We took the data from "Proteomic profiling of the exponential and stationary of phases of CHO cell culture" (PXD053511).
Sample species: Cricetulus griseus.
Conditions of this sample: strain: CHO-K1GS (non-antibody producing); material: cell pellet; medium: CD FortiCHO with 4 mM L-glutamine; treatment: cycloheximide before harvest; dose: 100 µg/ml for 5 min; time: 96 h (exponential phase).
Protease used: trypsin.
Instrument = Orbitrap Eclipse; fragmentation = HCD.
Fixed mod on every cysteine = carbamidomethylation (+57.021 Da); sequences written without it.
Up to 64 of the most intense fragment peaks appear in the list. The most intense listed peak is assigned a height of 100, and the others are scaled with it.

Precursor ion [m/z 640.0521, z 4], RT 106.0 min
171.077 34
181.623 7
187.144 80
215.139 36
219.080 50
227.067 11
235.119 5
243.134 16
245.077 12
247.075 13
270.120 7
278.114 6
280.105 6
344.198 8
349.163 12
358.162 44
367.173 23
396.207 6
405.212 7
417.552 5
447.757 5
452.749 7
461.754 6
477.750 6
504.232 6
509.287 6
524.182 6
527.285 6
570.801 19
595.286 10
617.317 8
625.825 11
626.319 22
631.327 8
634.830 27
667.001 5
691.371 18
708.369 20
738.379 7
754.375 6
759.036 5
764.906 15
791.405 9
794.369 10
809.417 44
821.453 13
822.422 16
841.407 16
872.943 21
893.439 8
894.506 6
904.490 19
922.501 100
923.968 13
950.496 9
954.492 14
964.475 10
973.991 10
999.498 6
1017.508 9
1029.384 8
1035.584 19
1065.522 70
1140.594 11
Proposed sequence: DMGGYSTTTDFIQSVISHLHPHGG
How sure: 99%
Formula: C111H165N31O37S
Monoisotopic mass: 2556.1703 Da
Mass error: +3.5 ppm
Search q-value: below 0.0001
Taxon: Cricetulus griseus
Observed mass: 2556.179 Da
Labelled peaks:
171.077 34 none
181.623 7 none
187.144 80 none
215.139 36 none
219.080 50 a2
227.067 11 none
235.119 5 none
243.134 16 none
245.077 12 none
247.075 13 b2
270.120 7 y3
278.114 6 internal-GGY
280.105 6 none
344.198 8 none
349.163 12 y4-H2O
358.162 44 none
367.173 23 y4
396.207 6 none
405.212 7 none
417.552 5 none
447.757 5 none
452.749 7 none
461.754 6 none
477.750 6 y9^2+
504.232 6 y5
509.287 6 none
524.182 6 b5
527.285 6 y10^2+
570.801 19 y11^2+
595.286 10 none
617.317 8 y6
625.825 11 y12-H2O^2+
626.319 22 y12-NH3^2+
631.327 8 none
634.830 27 y12^2+
667.001 5 none
691.371 18 y13^2+
708.369 20 none
738.379 7 none
754.375 6 y7
759.036 5 none
764.906 15 y14^2+
791.405 9 none
794.369 10 none
809.417 44 none
821.453 13 none
822.422 16 y15^2+
841.407 16 y8
872.943 21 y16^2+
893.439 8 none
894.506 6 none
904.490 19 none
922.501 100 none
923.968 13 none
950.496 9 none
954.492 14 y9
964.475 10 none
973.991 10 y18^2+
999.498 6 none
1017.508 9 y19^2+
1029.384 8 b10
1035.584 19 none
1065.522 70 none
1140.594 11 y11